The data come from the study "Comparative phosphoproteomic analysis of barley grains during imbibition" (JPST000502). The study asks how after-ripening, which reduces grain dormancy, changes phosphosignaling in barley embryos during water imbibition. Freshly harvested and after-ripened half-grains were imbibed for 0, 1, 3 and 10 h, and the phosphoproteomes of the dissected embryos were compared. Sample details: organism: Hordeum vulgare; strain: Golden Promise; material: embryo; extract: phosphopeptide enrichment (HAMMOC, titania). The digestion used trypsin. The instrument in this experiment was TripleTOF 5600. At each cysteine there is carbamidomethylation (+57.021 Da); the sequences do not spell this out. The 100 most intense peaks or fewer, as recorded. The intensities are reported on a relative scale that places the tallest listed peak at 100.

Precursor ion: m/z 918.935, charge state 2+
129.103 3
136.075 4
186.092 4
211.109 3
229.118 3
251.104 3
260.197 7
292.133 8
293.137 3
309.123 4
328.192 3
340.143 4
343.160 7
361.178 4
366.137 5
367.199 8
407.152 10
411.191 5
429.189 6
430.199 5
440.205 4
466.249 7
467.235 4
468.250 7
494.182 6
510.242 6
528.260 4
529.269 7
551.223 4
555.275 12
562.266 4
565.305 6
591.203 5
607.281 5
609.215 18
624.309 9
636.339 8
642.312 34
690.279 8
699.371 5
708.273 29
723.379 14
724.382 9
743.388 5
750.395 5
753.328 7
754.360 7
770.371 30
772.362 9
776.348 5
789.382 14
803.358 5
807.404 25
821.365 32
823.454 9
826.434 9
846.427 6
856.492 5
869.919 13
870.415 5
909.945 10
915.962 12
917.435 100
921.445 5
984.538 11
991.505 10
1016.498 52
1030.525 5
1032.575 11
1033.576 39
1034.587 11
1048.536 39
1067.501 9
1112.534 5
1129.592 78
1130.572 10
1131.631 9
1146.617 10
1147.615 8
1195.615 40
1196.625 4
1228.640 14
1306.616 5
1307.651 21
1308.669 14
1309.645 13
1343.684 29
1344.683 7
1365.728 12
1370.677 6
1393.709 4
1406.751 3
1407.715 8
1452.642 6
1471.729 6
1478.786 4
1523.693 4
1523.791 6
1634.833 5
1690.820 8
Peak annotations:
m/z 367.20: y3 +YGK
m/z 468.25: y4 +T
m/z 555.28: y5 +S
m/z 642.31: y6 +S
m/z 770.37: y7 +Q
m/z 1016.50: y9 +VF
m/z 1129.59: y10 +L
m/z 565.31: y10^2+
m/z 1228.64: y11 +V
m/z 1343.68: y12 +D
m/z 1471.73: y13 +Q
m/z 1634.83: y14 +Y
m/z 366.14: b3 +SDY
m/z 494.18: b4 +Q
m/z 609.22: b5 +D
m/z 708.27: b6 +V
m/z 821.37: b7 +L
m/z 1067.50: b9 +VF
m/z 129.10: y1-H2O
m/z 624.31: y6-H2O
m/z 753.33: y7-NH3
m/z 591.20: b5-H2O
m/z 690.28: b6-H2O
m/z 803.36: b7-H2O
m/z 1452.64: b13-H2O
m/z 909.95: precursor-H2O^2+
m/z 343.16: internal QDV
m/z 136.08: Y immonium
m/z 1344.68: y12 13C
Peptide: SDYQDVLVFQSSTYGK
Certainty: 99%
Competing matches: none
Formula: C82H121N19O29 | Precursor neutral mass: 1835.855 Da | Stretches of unproven order: S1-D2, V8-F9, Y14-K16
Probably mixed in: GQQGTGLFGALGNM[+15.9949]TGAIK/2 at m/z 918.97, with y2 260.20, y6 636.34, y8 807.40, b11 1030.53, y12 1195.62, y14 1365.73, y16 1523.79, b18 1690.82